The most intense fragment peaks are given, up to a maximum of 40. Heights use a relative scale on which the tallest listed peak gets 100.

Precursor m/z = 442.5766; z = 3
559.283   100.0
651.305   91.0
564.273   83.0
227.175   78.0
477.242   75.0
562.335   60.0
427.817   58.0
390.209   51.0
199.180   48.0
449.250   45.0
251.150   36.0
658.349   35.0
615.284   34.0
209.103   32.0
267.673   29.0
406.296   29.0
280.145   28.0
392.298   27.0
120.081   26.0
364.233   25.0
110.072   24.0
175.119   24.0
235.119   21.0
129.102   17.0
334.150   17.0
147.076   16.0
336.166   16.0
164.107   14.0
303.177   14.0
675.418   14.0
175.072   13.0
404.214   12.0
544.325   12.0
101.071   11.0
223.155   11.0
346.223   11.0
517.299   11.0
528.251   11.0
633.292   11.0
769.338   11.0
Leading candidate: TPHLILSSSSQR
Estimated confidence: near certain
PTMs: none | Monoisotopic mass: 1324.7099 Da | Precursor mass error: -1.5 ppm | Share of listed intensity explained: 61% | Taxon: Mus musculus | Neutral mass: 1324.708 Da | Order not shown by the fragments: T1-H3
Assignments: 175.119 y1, 303.177 y2, 390.209 y3, 477.242 y4, 564.273 y5, 651.305 y6, 336.166 b3, 449.250 b4, 562.335 b5, 675.418 b6, 633.292 y6-H2O, 544.325 b5-H2O, 147.076 int SS-CO, 175.072 int SS, 199.180 int LI-CO, 223.155 int HL-CO, 227.175 int LI, 235.119 int PH, 251.150 int HL, 364.233 int HLI, 101.071 imm. Q, 110.072 imm. H

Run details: Organism of origin: Mus musculus. The sample: material: brain. Enzyme: trypsin. The instrument used was Q Exactive.